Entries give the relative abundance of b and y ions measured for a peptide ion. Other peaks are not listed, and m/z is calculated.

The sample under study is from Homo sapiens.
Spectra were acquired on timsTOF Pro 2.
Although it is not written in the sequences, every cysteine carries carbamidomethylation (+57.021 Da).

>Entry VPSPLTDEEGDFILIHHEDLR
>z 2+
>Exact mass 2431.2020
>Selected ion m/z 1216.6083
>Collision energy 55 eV
                  mz    RelativeIntensity                  ion
             288.203                 1000                 y(2)
             494.297                  740                 b(5)
             669.331                  990                 y(5)
             710.372                  830                 b(7)
             806.390                  950                 y(6)
             919.474                  720                 y(7)
            1032.558                  870                 y(8)
            1145.643                  690                 y(9)
            1464.759                  100                y(12)

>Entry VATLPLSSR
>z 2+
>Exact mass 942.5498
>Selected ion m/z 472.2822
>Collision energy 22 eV
                  mz    RelativeIntensity                  ion
             262.151                   39                 y(2)
             272.160                  155                 b(3)
             462.267                  139                 y(4)
             482.297                   33                 b(5)
             595.381                  114                 b(6)
             672.404                  487                 y(6)
             682.413                  104                 b(7)
             773.452                 1000                 y(7)

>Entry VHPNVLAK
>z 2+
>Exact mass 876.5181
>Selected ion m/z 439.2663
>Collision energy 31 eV
                  mz    RelativeIntensity                  ion
             237.135                  244                 b(2)
             448.230                  239                 b(4)
             544.345                  207                 y(5)
             547.299                  214                 b(5)
             641.398                 1000                 y(6)
             660.383                  194                 b(6)

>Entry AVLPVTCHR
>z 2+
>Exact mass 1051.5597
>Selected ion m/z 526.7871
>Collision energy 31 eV
                  mz    RelativeIntensity                  ion
             381.250                  414                 b(4)
             573.256                  744                 y(4)
             672.325                  562                 y(5)
             769.377                 1000                 y(6)
             878.455                  144                 b(8)
             882.461                  246                 y(7)
             981.530                  130                 y(8)

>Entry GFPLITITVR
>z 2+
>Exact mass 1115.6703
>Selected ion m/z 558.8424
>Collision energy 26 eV
                  mz    RelativeIntensity                  ion
             205.097                  281                 b(2)
             274.187                  210                 y(2)
             302.150                  271                 b(3)
             375.235                  346                 y(3)
             415.234                  285                 b(4)
             488.319                  260                 y(4)
             528.318                  229                 b(5)
             589.367                 1000                 y(5)
             702.451                  811                 y(6)
             815.535                  302                 y(7)
             843.497                  302                 b(8)
             912.588                  987                 y(8)

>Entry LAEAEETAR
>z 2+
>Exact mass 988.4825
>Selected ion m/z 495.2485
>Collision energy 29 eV
                  mz    RelativeIntensity                  ion
             314.171                  751                 b(3)
             347.204                  304                 y(3)
             476.246                  762                 y(4)
             605.289                  630                 y(5)
             676.326                 1000                 y(6)
             805.369                  746                 y(7)
             876.406                  525                 y(8)

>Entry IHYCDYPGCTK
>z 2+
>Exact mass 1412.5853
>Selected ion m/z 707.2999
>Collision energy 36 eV
                  mz    RelativeIntensity                  ion
             251.150                  476                 b(2)
             408.191                  167                 y(3)
             414.214                  764                 b(3)
             465.213                  253                 y(4)
             562.265                 1000                 y(5)
             574.244                  351                 b(4)
             689.271                  417                 b(5)
             725.329                   73                 y(6)
             840.356                  333                 y(7)
             852.334                  146                 b(6)
            1000.386                  674                 y(8)
            1006.409                  118                 b(8)
            1163.450                  500                 y(9)
            1166.439                  299                 b(9)
            1267.487                  392                b(10)
            1300.509                  118                y(10)

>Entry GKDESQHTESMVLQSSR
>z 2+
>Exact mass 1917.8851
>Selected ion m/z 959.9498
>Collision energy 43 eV
                  mz    RelativeIntensity                  ion
             590.326                  717                 y(5)
             689.394                 1000                 y(6)
             782.343                  788                 b(7)
             820.435                  602                 y(7)
             907.467                  699                 y(8)
            1137.557                  664                y(10)
            1274.616                  841                y(11)